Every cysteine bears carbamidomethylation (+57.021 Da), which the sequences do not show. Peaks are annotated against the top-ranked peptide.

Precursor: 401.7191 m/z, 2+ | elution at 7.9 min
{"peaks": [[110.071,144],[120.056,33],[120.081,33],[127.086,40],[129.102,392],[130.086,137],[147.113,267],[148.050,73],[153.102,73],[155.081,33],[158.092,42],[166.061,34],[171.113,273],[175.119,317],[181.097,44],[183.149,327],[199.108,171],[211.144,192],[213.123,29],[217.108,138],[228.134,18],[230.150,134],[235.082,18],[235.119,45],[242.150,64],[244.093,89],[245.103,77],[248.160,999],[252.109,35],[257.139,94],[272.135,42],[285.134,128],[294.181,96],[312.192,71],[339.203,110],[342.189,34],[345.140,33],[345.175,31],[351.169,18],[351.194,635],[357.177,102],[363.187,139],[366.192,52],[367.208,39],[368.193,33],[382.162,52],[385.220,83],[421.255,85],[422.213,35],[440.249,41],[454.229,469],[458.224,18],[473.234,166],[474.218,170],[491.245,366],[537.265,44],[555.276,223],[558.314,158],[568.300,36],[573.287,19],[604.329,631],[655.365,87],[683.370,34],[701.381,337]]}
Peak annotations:
| m/z | ion |
|---|---|
| 129.102 | y1-H2O |
| 130.086 | y1-NH3 |
| 147.113 | y1 |
| 171.113 | a2 |
| 181.097 | b2-H2O |
| 183.149 | int(PI-CO) |
| 199.108 | b2 |
| 211.144 | int(PI) |
| 230.150 | y2-H2O |
| 242.150 | int(IQ) |
| 244.093 | int(QD) |
| 248.160 | y2 |
| 294.181 | b3-H2O |
| 312.192 | b3 |
| 339.203 | int(PIQ) |
| 342.189 | y6-H2O^2+ |
| 345.140 | int(QDT) |
| 345.175 | y3-H2O |
| 351.194 | y6^2+ |
| 357.177 | int(IQD) |
| 363.187 | y3 |
| 440.249 | b4 |
| 454.229 | int(PIQD) |
| 458.224 | int(IQDT) |
| 473.234 | y4-H2O |
| 474.218 | y4-NH3 |
| 491.245 | y4 |
| 537.265 | b5-H2O |
| 555.276 | b5 |
| 604.329 | y5 |
| 683.370 | y6-H2O |
| 701.381 | y6 |
Top candidate: TPIQDTK (prob. 99%)
Calculated monoisotopic mass: 801.4232 Da; Precursor mass error: +0.5 ppm; Share of listed intensity explained: 76%; Cleavages seen: 6 of 6; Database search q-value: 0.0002; Taxon: Homo sapiens; Neutral mass: 801.424 Da; Order not shown by the fragments: none

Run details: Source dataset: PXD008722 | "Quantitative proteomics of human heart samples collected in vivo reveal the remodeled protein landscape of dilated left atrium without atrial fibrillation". Taxonomy: Homo sapiens. Sample details: material: right atrium biopsy; clinical group: mitral valve regurgitation; fraction: 6. The peptides result from digestion with trypsin. Setup: Q Exactive, HCD.